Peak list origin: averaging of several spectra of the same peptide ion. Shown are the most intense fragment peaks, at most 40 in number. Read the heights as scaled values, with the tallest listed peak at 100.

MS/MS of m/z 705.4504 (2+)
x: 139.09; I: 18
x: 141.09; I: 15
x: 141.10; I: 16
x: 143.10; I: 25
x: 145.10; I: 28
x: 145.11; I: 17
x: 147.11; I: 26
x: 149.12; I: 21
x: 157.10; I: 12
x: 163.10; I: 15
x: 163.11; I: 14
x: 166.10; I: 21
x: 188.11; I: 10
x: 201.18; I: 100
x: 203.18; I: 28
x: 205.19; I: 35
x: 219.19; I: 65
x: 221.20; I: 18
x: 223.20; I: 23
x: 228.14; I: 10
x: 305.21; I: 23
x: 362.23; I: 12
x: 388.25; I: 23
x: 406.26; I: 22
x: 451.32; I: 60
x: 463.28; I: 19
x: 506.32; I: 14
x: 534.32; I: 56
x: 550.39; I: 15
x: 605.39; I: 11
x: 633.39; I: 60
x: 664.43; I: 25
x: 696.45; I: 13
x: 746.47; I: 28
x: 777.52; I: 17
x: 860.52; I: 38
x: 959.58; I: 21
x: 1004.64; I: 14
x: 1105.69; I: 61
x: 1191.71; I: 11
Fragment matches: 451.32 y1+ +K[+304.2054]; 550.39 y2+ +V; 664.43 y3+ +N; 777.52 y4+ +I; 1004.64 y7+ +GAV; 406.26 b1+ +[+304.2054]-T; 463.28 b2+ +G; 534.32 b3+ +A; 633.39 b4+ +V; 746.47 b5+ +I; 860.52 b6+ +N; 959.58 b7+ +V; 506.32 a3+; 605.39 a4+; 696.45 precursor-H2O++; 228.14 int(GAV); 305.21 cleaved tag
First choice: [+304.2054]-TGAVINVK[+304.2054] [firm, 99%]
Calculated mass: 1408.8863 Da
Intensity explained: 42%
Cleavages seen: 7 of 7
From protein: 2-dehydro-3-deoxyphosphooctonate aldolase (kdsA, P0A715)
Protein's organism: Escherichia coli

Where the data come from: The origin of the sample is Escherichia coli. Fragmentation was done with HCD.